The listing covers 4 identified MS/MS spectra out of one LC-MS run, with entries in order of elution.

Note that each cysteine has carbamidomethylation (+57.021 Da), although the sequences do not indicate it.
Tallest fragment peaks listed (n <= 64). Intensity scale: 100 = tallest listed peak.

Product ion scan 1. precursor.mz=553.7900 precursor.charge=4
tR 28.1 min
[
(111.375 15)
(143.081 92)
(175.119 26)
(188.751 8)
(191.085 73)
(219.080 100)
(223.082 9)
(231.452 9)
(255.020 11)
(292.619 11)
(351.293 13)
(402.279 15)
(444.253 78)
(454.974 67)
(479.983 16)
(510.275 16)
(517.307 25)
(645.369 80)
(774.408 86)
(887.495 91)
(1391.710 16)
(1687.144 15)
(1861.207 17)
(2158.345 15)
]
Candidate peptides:
1) (carb)-FFQDKELRSMIEQDVKR [probable]
Fragment assignments: 175.119: y1; 191.085: b1; 219.080: internal SM; 402.279: y3; 444.253: y7^2; 517.307: y4; 645.369: y5; 774.408: y6; 887.495: y7

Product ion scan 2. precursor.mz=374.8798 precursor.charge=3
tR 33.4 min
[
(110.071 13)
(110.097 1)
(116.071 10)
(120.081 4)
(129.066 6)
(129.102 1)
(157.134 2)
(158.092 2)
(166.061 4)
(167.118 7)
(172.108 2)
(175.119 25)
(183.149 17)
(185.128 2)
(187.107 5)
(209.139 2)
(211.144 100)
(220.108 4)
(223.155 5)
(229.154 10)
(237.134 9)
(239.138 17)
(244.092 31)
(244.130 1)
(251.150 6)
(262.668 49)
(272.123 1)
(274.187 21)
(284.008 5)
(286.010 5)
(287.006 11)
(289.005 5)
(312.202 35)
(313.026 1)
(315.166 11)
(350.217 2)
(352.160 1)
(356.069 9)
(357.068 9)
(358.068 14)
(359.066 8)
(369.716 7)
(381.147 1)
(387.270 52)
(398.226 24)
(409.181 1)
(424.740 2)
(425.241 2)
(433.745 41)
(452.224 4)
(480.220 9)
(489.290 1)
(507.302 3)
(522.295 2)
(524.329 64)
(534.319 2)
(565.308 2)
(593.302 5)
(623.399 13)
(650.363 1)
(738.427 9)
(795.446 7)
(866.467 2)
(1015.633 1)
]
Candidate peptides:
1) (ac)-TLAGDVHIVR [confident]
Fragment assignments: 110.071: immonium H; 116.071: a1; 129.066: internal AG; 157.134: internal LA-CO; 158.092: y1-NH3; 175.119: y1; 185.128: internal LA; 209.139: internal VH-CO; 223.155: internal HI-CO; 229.154: a2; 237.134: internal VH; 239.138: b2-H2O; 244.092: internal AGD; 251.150: internal HI; 262.668: y4^2; 272.123: internal GDV; 274.187: y2; 312.202: y5^2; 350.217: internal VHI; 352.160: internal DVH; 369.716: y6^2; 387.270: y3; 398.226: y7^2; 409.181: internal GDVH; 424.740: y8-H2O^2; 433.745: y8^2; 507.302: y4-NH3; 524.329: y4; 623.399: y5; 738.427: y6; 795.446: y7

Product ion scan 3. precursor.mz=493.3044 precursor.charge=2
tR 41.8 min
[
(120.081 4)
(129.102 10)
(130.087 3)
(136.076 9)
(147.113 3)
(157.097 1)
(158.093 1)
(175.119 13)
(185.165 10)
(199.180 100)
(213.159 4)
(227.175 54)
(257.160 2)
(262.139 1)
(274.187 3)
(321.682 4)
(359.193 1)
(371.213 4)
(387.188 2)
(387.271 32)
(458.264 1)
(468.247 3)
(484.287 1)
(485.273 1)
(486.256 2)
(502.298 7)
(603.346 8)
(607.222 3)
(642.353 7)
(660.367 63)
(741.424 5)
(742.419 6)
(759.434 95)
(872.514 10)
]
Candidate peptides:
1) ILVGTN(deam)LVR [confident]
Fragment assignments: 129.102: internal VG-CO; 157.097: internal VG; 158.093: y1-NH3; 175.119: y1; 185.165: internal LV-CO; 199.180: a2; 213.159: internal LV; 227.175: b2; 257.160: y2-NH3; 274.187: y2; 321.682: y6-H2O^2; 371.213: y7-H2O^2; 387.188: internal GTN(deam)L; 387.271: y3; 484.287: y4-H2O; 485.273: y4-NH3; 502.298: y4; 603.346: y5; 642.353: y6-H2O; 660.367: y6; 741.424: y7-H2O; 759.434: y7; 872.514: y8

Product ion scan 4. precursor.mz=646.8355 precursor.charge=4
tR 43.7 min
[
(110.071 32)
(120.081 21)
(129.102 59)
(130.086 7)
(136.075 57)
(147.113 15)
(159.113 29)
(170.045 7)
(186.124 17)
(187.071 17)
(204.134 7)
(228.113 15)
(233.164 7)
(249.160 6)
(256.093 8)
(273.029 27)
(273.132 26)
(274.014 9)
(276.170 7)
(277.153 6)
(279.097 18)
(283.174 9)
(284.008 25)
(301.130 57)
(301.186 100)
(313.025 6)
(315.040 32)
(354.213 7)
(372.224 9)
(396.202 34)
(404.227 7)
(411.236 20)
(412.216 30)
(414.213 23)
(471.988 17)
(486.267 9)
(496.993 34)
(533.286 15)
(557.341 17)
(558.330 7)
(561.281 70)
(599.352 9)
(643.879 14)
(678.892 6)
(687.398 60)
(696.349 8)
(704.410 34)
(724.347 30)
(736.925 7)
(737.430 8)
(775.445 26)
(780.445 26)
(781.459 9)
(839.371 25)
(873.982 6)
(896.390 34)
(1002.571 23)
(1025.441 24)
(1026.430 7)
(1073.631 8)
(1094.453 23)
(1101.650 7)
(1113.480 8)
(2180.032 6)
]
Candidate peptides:
1) HYLFYDGESVSGKVNLAFKQPGK [confident]
Fragment assignments: 110.071: immonium H; 120.081: immonium F; 129.102: y1-H2O; 130.086: y1-NH3; 136.075: immonium Y; 147.113: y1; 186.124: y2-H2O; 187.071: internal GE; 204.134: y2; 249.160: internal YL-CO; 273.132: a2; 276.170: internal FK; 277.153: internal YL; 279.097: internal YD; 283.174: y3-H2O; 301.130: b2; 301.186: y3; 354.213: internal KQP; 372.224: internal VSGK; 396.202: b3-H2O; 404.227: internal FKQ; 411.236: y4-H2O; 412.216: y4-NH3; 414.213: b3; 533.286: a4; 557.341: y5; 561.281: b4; 643.879: y12^2; 678.892: y13-NH3^2; 687.398: y13^2; 696.349: a5; 704.410: y6; 724.347: b5; 736.925: y14^2; 737.430: y14^2 M+1; 775.445: y7; 780.445: y15^2; 839.371: b6; 896.390: b7; 1002.571: y9; 1025.441: b8; 1094.453: b9-H2O; 1101.650: y10

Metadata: The sample under study is from Homo sapiens. Peptides were generated by digestion with trypsin. Dissociation method: HCD.